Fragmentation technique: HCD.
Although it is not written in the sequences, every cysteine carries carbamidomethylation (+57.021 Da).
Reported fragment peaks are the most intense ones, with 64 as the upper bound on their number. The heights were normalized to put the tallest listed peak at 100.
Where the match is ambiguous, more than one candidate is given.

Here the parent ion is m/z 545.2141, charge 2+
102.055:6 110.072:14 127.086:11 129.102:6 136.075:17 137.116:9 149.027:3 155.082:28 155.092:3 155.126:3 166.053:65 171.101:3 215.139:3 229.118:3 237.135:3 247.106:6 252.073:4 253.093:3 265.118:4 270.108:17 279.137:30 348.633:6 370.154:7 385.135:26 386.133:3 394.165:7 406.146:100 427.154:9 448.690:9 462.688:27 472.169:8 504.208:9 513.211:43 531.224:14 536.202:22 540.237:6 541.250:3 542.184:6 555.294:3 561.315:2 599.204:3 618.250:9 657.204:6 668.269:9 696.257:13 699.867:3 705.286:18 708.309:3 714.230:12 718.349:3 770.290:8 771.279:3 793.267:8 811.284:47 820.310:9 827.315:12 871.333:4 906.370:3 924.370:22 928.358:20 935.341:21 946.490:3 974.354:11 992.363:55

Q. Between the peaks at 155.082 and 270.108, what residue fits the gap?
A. Subtraction gives 115.026, which matches the residue mass of aspartate (D) (115.027).

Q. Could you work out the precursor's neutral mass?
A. 1088.414 Da, obtained as 2 × (m/z − 1.00728).

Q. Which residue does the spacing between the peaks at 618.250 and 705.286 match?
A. Peak-to-peak difference 87.036; matches serine (S), residue mass 87.032.

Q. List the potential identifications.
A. PGDDSSHDLM[Oxidation]
Estimated probability: 0.99

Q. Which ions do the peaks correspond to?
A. [(102.055, "y1-CH4SO"), (110.072, "immonium H"), (127.086, "a2"), (155.082, "b2"), (166.053, "y1"), (215.139, "y2-CH4SO"), (229.118, "internal DL"), (253.093, "internal HD"), (270.108, "b3"), (279.137, "y2"), (348.633, "b7++"), (385.135, "b4"), (394.165, "y3"), (406.146, "b8++"), (427.154, "internal DSSH"), (462.688, "b9++"), (472.169, "b5"), (513.211, "y4-H2O"), (531.224, "y4"), (536.202, "precursor-H2O++"), (618.250, "y5"), (696.257, "b7"), (705.286, "y6"), (793.267, "b8-H2O"), (811.284, "b8"), (820.310, "y7"), (924.370, "b9"), (928.358, "y9-CH4SO"), (935.341, "y8"), (974.354, "y9-H2O"), (992.363, "y9")]

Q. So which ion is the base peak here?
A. Assignment for m/z 406.146: b8++, i.e. the first 8 residues (PGDDSSHD), charge 2+.

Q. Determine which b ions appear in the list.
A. b2, b3, b4, b5, b7, b8 and b9.

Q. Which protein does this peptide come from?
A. Prostate-specific antigen (KLK3, P07288), residues 113 to 122.

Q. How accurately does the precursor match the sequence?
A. Calculation gives m/z 545.2113, hence an error of +5.1 ppm.